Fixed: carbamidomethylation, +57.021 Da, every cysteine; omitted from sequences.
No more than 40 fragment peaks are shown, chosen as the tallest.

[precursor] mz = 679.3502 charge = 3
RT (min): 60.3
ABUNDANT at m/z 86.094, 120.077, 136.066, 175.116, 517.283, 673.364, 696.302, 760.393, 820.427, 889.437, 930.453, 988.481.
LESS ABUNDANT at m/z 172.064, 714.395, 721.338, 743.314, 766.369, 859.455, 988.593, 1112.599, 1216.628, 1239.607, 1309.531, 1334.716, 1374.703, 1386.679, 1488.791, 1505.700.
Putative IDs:
- FFSAHGIEVVEFGVINDR, probable
Modified residues: none | Monoisotopic mass: 2035.0163 Da | From protein: Succinyl-diaminopimelate desuccinylase (dapE, O25002) | Organism: Helicobacter pylori | Neutral mass: 2035.029 Da | Residues whose order the peaks leave open: F1-I7, V10-E11, G13-V14, I15-D17
Explained peaks:
- 175.116: y1 +R
- 517.283: y4 +IND
- 673.364: y6 +GV
- 820.427: y7 +F
- 760.393: b7
- 889.437: b8 +E
- 988.481: b9 +V
- 86.094: Imm-L/I

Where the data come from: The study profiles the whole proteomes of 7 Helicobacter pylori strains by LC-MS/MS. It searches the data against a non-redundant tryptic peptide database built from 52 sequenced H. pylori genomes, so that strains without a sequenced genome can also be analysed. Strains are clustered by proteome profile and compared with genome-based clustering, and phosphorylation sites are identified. The sample: organism: Helicobacter pylori. Cleaved with trypsin.